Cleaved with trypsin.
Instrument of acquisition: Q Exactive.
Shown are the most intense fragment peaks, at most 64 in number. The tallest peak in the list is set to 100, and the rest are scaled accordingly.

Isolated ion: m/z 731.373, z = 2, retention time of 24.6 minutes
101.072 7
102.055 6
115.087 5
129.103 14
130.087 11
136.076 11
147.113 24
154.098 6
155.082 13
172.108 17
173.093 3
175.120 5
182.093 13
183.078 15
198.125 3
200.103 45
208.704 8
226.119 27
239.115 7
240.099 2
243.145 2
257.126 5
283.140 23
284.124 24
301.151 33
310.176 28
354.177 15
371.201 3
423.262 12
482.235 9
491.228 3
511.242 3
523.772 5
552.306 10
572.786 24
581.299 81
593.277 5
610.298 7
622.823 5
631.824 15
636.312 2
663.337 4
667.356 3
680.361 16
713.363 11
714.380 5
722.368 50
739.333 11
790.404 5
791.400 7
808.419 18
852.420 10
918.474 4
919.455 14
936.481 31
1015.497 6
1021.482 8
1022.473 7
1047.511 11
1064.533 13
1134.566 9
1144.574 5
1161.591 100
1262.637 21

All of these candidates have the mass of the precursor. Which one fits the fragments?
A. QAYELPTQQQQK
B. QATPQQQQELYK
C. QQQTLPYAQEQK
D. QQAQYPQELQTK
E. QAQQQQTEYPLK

B, peptide QATPQQQQELYK. Tally of matched b and y ions: 4 for A, 14 for B, 2 for C, 3 for D and 5 for E.

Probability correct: 0.99
Annotated peaks: 101.07 is a_1, 102.06 is E immonium, 129.10 is y_1-18, 130.09 is y_1-17, 136.08 is Y immonium, 147.11 is y_1, 155.08 is internal AT-18, 172.11 is a_2, 173.09 is internal AT, 182.09 is b_2-18, 183.08 is b_2-17, 198.13 is internal PQ-28, 200.10 is b_2, 226.12 is internal PQ, 257.13 is internal QQ, 283.14 is b_3-18, 284.12 is b_3-17, 301.15 is b_3, 310.18 is y_2, 354.18 is internal PQQ, 423.26 is y_3, 482.24 is internal PQQQ, 523.77 is y_8-18^2, 552.31 is y_4, 572.79 is y_9-17^2, 581.30 is y_9^2, 610.30 is internal PQQQQ, 622.82 is y_10-18^2, 631.82 is y_10^2, 636.31 is b_6-18, 663.34 is y_5-17, 680.36 is y_5, 722.37 is prec-18^2, 739.33 is internal PQQQQE, 790.40 is y_6-18, 791.40 is y_6-17, 808.42 is y_6, 918.47 is y_7-18, 919.46 is y_7-17, 936.48 is y_7, 1047.51 is y_8-17, 1064.53 is y_8, 1134.57 is b_10-18, 1144.57 is y_9-17, 1161.59 is y_9, 1262.64 is y_10